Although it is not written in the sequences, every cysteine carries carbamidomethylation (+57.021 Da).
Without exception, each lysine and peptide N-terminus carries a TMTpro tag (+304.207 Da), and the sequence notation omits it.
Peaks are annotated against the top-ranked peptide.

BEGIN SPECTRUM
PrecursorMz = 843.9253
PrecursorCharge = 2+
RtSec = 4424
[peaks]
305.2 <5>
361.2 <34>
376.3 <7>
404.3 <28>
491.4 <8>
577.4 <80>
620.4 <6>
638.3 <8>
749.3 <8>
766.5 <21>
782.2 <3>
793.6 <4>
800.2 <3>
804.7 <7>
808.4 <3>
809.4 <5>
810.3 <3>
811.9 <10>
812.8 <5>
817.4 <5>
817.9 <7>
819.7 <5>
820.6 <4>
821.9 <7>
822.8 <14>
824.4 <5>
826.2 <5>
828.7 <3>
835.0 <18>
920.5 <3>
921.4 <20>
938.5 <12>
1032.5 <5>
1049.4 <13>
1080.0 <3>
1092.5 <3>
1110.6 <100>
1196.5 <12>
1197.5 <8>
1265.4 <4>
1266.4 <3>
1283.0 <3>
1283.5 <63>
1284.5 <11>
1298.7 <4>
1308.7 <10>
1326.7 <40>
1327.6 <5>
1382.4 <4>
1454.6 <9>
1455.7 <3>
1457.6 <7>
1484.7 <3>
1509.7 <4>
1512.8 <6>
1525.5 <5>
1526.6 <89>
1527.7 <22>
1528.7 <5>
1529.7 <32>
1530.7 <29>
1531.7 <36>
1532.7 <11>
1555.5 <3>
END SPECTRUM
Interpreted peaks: 361.2 (y2 +WR), 577.4 (y4 +SE), 749.3 (y6 +GD), 921.4 (y8 +AT), 1049.4 (y9 +Q), 1196.5 (y10 +F), 1283.5 (y11 +S), 404.3 (b1 +V), 491.4 (b2 +S), 638.3 (b3 +F), 766.5 (b4 +Q), 938.5 (b6 +AT), 1110.6 (b8 +GD), 1326.7 (b10 +SE), 1512.8 (b11 +W), 1032.5 (y9-NH3), 620.4 (b3-H2O), 920.5 (b6-H2O), 1308.7 (b10-H2O), 376.3 (a1), 1298.7 (a10), 1484.7 (a11), 835.0 (p-H2O²⁺), 1197.5 (y10 iso1), 1284.5 (y11 iso1), 1327.6 (b10 iso1)
Matches:
* VSFQATGDSEWR: 0.99
Modifications: only the fixed ones | Precursor mass error: +1.6 ppm | Share of listed intensity explained: 59% | Bonds covered: 8 of 11 | Protein match: Complement component 1 Q subcomponent-binding protein, mitochondrial (C1qbp, O35658) | Residues: 205-216 | Species: Mus musculus | Precursor neutral mass: 1685.836 Da | Peptide ends: one end was not made by the enzyme

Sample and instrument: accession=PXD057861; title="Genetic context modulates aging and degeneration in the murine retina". The sample was sourced from Mus musculus. Conditions of this sample: material: retina; mixed conditions: nine mouse strains at 4, 12 and 18 months, both sexes, plus pooled carrier channel. For digestion, trypsin was used. Mass spectrometer: Orbitrap Eclipse. Fragmentation method: CID. Low-resolution MS/MS; allow 0.5 m/z on fragment masses.